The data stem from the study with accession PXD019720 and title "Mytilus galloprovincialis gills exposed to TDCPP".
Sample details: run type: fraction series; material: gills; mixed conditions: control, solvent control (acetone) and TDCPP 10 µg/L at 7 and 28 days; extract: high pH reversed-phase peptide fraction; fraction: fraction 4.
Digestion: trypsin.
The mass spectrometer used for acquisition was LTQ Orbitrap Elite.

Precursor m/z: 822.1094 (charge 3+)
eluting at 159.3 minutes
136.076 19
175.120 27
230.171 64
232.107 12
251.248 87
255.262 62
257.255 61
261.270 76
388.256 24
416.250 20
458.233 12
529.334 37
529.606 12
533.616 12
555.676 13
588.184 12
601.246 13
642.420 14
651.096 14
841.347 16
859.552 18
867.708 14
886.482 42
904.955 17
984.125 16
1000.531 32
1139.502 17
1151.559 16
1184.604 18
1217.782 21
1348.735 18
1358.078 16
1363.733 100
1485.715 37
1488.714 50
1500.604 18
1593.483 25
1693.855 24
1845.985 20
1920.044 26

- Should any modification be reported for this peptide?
  Yes - a TMT 6/10/11-plex tag on the N-terminus and a TMT 6/10/11-plex tag on K14.

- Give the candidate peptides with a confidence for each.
  [+229.1629]-WLLEDNTPYEDVVK[+229.1629]ER
Probability correct: 99%

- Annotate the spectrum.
  136.076: imm. Y
175.120: y1
230.171: whole tag
388.256: a1
416.250: b1
529.334: b2
642.420: b3
859.552: y5
886.482: b5
1000.531: b6
1363.733: y9
1693.855: y12

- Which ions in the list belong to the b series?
  b1, b2, b3, b5 and b6.

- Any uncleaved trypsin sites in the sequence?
  1 in total, after K14.